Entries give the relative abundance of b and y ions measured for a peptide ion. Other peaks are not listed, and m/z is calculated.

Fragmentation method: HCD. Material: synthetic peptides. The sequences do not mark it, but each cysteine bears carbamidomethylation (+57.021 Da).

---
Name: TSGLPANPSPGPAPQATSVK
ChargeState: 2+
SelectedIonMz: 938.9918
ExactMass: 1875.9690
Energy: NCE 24
ms2:
  147.113: 0.02  # y1
  246.108: 0.05  # b3
  333.213: 0.03  # y3
  359.193: 0.07  # b4
  434.261: 0.02  # y4
  505.298: 0.02  # y5
  527.282: 0.05  # b6
  618.833: 0.03  # y13^2
  641.325: 0.17  # b7
  675.854: 0.04  # y14^2
  730.409: 0.09  # y7
  738.378: 0.01  # b8
  759.899: 1.00  # y16^2
  816.441: 0.03  # y17^2
  825.410: 0.08  # b9
  844.952: 0.05  # y18^2
  898.499: 0.03  # y9
  955.521: 0.02  # y10
  1052.573: 0.26  # y11
  1139.605: 0.04  # y12
  1147.574: 0.03  # b13
  1236.658: 0.45  # y13
  1350.701: 0.07  # y14
  1421.738: 0.02  # y15
  1518.791: 0.12  # y16

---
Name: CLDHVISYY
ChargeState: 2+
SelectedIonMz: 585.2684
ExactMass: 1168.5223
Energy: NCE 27
ms2:
  182.081: 1.00  # y1
  274.122: 0.02  # b2
  313.142: 0.03  # b5^2
  345.145: 0.34  # y2
  369.684: 0.03  # b6^2
  413.200: 0.13  # b7^2
  432.177: 0.04  # y3
  494.731: 0.02  # b8^2
  526.208: 0.20  # b4
  625.276: 0.55  # b5
  738.360: 0.59  # b6
  825.392: 0.69  # b7
  988.456: 0.31  # b8

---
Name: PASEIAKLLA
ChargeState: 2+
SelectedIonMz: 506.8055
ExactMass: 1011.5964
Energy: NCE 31
ms2:
  169.097: 1.00  # b2
  203.139: 0.25  # y2
  256.129: 0.27  # b3
  385.172: 0.66  # b4
  405.740: 0.53  # b8^2
  498.256: 0.35  # b5
  515.355: 0.27  # y5
  569.293: 0.48  # b6
  628.439: 0.22  # y6
  697.388: 0.36  # b7
  810.472: 0.39  # b8
  844.514: 0.35  # y8
  915.551: 0.25  # y9

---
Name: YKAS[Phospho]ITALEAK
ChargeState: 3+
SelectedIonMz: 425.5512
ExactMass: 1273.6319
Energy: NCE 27
ms2:
  147.113: 0.20  # y1
  218.150: 0.39  # y2
  230.642: 0.08  # y4^2
  266.160: 0.07  # y5^2
  292.166: 0.10  # b2
  316.684: 0.08  # y6^2
  347.193: 0.26  # y3
  363.203: 0.03  # b3
  372.670: 0.06  # b6^2
  460.277: 0.65  # y4
  531.314: 1.00  # y5
  556.292: 0.05  # y10^2
  632.361: 0.27  # y6

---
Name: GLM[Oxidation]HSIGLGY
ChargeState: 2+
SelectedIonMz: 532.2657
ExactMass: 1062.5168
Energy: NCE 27
ms2:
  171.113: 0.06  # b2
  182.081: 0.60  # y1
  239.103: 1.00  # y2
  318.148: 0.01  # b3
  352.187: 0.05  # y3
  356.676: 0.01  # b7^2
  409.208: 0.04  # y4
  413.218: 0.02  # b8^2
  441.729: 0.03  # b9^2
  455.207: 0.04  # b4
  542.239: 0.09  # b5
  609.324: 0.02  # y6
  655.323: 0.13  # b6
  712.345: 0.31  # b7
  746.383: 0.02  # y7
  825.429: 0.52  # b8
  882.450: 0.29  # b9
  893.419: 0.05  # y8

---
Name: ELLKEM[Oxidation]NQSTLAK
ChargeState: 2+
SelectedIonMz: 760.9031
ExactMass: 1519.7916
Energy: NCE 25
ms2:
  218.150: 0.01  # y2
  243.134: 0.01  # b2
  583.298: 0.02  # y10^2
  639.840: 0.03  # y11^2
  696.382: 0.01  # y12^2
  761.415: 1.00  # y7
  908.451: 0.01  # y8
  1037.493: 0.03  # y9

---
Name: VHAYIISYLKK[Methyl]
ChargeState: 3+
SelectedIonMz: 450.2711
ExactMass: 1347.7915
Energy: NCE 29
ms2:
  161.128: 0.12  # y1
  237.135: 0.32  # b2
  283.189: 0.07  # y4^2
  289.223: 0.15  # y2
  308.172: 0.19  # b3
  326.705: 0.17  # y5^2
  383.247: 0.05  # y6^2
  402.307: 0.22  # y3
  439.789: 0.06  # y7^2
  471.235: 0.37  # b4
  521.321: 0.04  # y8^2
  556.839: 0.12  # y9^2
  565.371: 0.28  # y4
  584.319: 0.54  # b5
  625.369: 0.10  # y10^2
  652.403: 1.00  # y5
  697.403: 0.07  # b6
  765.487: 0.33  # y6
  784.435: 0.03  # b7
  878.571: 0.14  # y7
  1041.634: 0.03  # y8

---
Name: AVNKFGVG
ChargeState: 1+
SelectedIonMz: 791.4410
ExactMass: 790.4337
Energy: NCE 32
ms2:
  171.113: 0.37  # b2
  285.156: 0.61  # b3
  413.251: 0.40  # b4
  507.293: 0.34  # y5
  560.319: 1.00  # b5
  617.341: 0.42  # b6
  621.336: 0.16  # y6
  716.409: 0.28  # b7

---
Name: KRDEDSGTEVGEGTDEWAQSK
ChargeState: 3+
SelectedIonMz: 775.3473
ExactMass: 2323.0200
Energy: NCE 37
ms2:
  147.113: 0.20  # y1
  234.145: 0.46  # y2
  285.203: 0.07  # b2
  362.203: 0.35  # y3
  400.230: 0.12  # b3
  433.241: 0.81  # y4
  445.204: 0.16  # b8^2
  509.725: 0.42  # b9^2
  529.273: 0.08  # b4
  559.260: 0.07  # b10^2
  587.770: 0.06  # b11^2
  619.320: 0.46  # y5
  644.300: 0.50  # b5
  731.332: 0.17  # b6
  748.362: 0.32  # y6
  788.353: 0.33  # b7
  863.389: 0.37  # y7
  889.401: 0.27  # b8
  964.437: 0.18  # y8
  1018.444: 1.00  # b9
  1021.458: 0.51  # y9
  1117.512: 0.17  # b10
  1150.501: 0.11  # y10
  1174.533: 0.18  # b11
  1207.523: 0.68  # y11
  1303.576: 0.08  # b12
  1306.591: 0.09  # y12
  1360.598: 0.06  # b13

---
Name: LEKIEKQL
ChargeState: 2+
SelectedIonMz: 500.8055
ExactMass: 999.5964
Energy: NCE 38
ms2:
  132.102: 0.34  # y1
  243.134: 1.00  # b2
  260.160: 0.25  # y2
  371.229: 0.46  # b3
  379.742: 0.36  # y6^2
  388.255: 0.43  # y3
  435.258: 0.24  # b7^2
  484.313: 0.40  # b4
  517.298: 0.21  # y4
  613.356: 0.21  # b5
  630.382: 0.24  # y5
  758.477: 0.42  # y6

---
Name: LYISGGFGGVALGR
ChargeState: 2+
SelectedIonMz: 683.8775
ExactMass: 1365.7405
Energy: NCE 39
ms2:
  175.119: 0.18  # y1
  232.140: 0.12  # y2
  277.155: 0.65  # b2
  345.224: 0.09  # y3
  390.239: 0.01  # b3
  416.262: 0.14  # y4
  489.262: 0.01  # y11^2
  515.330: 0.04  # y5
  572.352: 0.10  # y6
  629.373: 0.34  # y7
  776.441: 0.12  # y8
  833.463: 0.17  # y9
  890.484: 0.43  # y10
  977.516: 1.00  # y11
  1090.600: 0.34  # y12
  1253.664: 0.03  # y13

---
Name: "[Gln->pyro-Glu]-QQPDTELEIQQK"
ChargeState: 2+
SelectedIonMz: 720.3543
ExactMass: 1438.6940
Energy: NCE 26
ms2:
  147.113: 0.05  # y1
  240.098: 0.09  # b2
  275.171: 0.07  # y2
  337.151: 0.01  # b3
  403.230: 0.12  # y3
  452.178: 0.03  # b4
  516.314: 0.16  # y4
  553.225: 0.09  # b5
  600.809: 1.00  # y10^2
  645.357: 0.22  # y5
  682.268: 0.06  # b6
  758.441: 0.26  # y6
  795.352: 0.04  # b7
  887.483: 0.16  # y7
  924.395: 0.04  # b8
  988.531: 0.13  # y8
  1103.558: 0.07  # y9
  1200.611: 0.11  # y10

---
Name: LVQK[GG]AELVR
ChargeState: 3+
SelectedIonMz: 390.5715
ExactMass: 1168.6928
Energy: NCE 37
ms2:
  175.119: 0.57  # y1
  213.160: 0.17  # b2
  274.187: 0.28  # y2
  341.218: 0.03  # b3
  387.271: 0.57  # y3
  415.248: 0.01  # y6^2
  498.298: 0.15  # b8^2
  516.314: 0.54  # y4
  587.351: 1.00  # y5
  829.489: 0.11  # y6
  957.548: 0.01  # y7